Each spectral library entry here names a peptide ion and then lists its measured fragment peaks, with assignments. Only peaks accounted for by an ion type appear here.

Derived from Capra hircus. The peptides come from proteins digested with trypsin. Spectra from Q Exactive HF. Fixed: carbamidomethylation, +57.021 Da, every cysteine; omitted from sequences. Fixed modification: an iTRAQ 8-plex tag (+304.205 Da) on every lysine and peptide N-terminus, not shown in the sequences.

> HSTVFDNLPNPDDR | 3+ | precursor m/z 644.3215
110.071 35 imm. H
112.087 6 imm. R-NH3
158.092 7 y1-NH3+
175.119 66 y1+
184.108 8 int PN-CO
212.103 25 int PN
221.638 41 b1++
230.078 5 int DN
256.149 22 b2-H2O++
263.103 9 int FD
265.154 23 b2++
273.120 8 y2-NH3+
290.146 80 y2+
305.209 12 tag ion
306.673 81 b3-H2O++
315.678 36 b3++
328.114 8 int PDD
356.206 22 b4-H2O++
365.213 17 b4++
377.147 9 int FDN
414.274 21 a1+
442.267 45 b1+
485.199 25 y4-NH3+
496.259 27 b6++
502.226 37 y4+
511.296 7 b2-H2O+
529.300 11 b2+
599.244 9 y5-NH3+
612.337 17 b3-H2O+
616.268 17 y5+
630.347 13 b3+
696.300 7 y6-NH3+
711.405 8 b4-H2O+
713.321 100 y6+
729.417 14 b4+
826.401 6 y7+
940.445 9 y8+
991.515 12 b6+
1105.553 9 b7+
P(correct): 99%

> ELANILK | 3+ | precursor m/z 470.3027
102.055 5 imm. E
185.128 4 int LA
186.087 11 int AN
200.139 13 int NI-CO
228.135 3 int NI
305.208 16 tag ion
434.251 100 b1+
451.314 78 y1+
519.338 12 a2+
529.325 5 b2-H2O+
547.335 71 b2+
564.397 43 y2+
590.380 6 a3+
600.366 4 b3-H2O+
618.372 46 b3+
704.423 10 a4+
732.414 83 b4+
817.500 3 a5+
845.499 4 b5+
P(correct): 95%

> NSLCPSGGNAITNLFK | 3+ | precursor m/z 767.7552
133.043 28 imm. C(cam)
305.208 18 tag ion
419.249 25 b1+
451.314 78 y1+
484.213 29 int PSGGNA
506.288 20 b2+
598.382 47 y2+
619.368 48 b3+
779.400 100 b4+
926.565 17 y5+
1262.601 15 b10+
P(correct): 99%

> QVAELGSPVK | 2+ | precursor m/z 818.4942
169.134 10 int PV-CO
197.129 4 int PV
201.087 2 int AE
305.209 15 tag ion
405.273 12 a1+
433.268 100 b1+
451.314 43 y1+
504.341 14 a2+
532.336 36 b2+
550.383 3 y2+
575.379 3 a3+
603.374 27 b3+
647.436 33 y3+
704.422 8 a4+
715.390 3 b4-NH3+
732.416 49 b4+
734.465 9 y4+
791.489 14 y5+
845.500 18 b5+
902.522 12 b6+
904.569 7 y6+
961.559 6 a7+
971.540 17 b7-H2O+
989.555 14 b7+
1033.615 4 y7+
1104.660 6 y8+
1203.721 5 y9+
P(correct): 99%